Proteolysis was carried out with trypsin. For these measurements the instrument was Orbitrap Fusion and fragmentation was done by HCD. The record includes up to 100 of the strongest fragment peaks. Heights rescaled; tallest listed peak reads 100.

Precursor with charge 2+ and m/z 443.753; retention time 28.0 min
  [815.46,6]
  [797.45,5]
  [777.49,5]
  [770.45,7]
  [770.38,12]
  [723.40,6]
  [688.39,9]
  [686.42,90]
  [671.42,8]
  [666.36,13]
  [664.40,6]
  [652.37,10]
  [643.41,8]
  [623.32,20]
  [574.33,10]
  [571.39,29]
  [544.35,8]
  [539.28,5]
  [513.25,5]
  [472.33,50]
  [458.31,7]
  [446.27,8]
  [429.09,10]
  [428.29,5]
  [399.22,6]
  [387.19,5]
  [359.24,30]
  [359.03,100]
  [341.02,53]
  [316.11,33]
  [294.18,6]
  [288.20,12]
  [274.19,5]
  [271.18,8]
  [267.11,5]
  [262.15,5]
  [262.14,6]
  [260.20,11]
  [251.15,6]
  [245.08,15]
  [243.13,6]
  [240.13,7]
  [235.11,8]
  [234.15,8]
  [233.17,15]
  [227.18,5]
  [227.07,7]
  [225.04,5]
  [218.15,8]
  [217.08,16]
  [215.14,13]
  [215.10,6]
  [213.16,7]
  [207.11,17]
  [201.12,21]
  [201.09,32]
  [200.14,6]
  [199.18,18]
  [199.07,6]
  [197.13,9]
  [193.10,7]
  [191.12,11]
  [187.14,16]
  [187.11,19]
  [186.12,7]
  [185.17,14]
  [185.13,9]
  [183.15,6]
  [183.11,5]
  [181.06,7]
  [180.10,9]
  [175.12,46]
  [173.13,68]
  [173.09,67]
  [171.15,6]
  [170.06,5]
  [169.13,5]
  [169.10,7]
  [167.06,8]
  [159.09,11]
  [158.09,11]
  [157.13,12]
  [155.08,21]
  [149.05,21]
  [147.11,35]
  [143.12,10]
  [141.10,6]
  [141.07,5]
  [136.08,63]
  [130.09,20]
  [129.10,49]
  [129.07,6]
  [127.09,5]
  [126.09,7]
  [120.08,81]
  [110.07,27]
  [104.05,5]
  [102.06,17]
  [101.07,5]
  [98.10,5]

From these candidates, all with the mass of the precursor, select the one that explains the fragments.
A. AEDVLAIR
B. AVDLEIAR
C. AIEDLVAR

Answer: A
How many b and y ions does each candidate match? 9 for A, 4 for B and 4 for C.

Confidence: 0.99
Peak labels:
* 102.06 = E immonium
* 158.09 = y1-NH3
* 173.09 = a2
* 175.12 = y1
* 201.09 = b2
* 271.18 = y2-NH3
* 288.20 = y2
* 316.11 = b3
* 359.24 = y3
* 399.22 = internal DVLA
* 472.33 = y4
* 571.39 = y5
* 686.42 = y6
* 797.45 = y7-H2O
* 815.46 = y7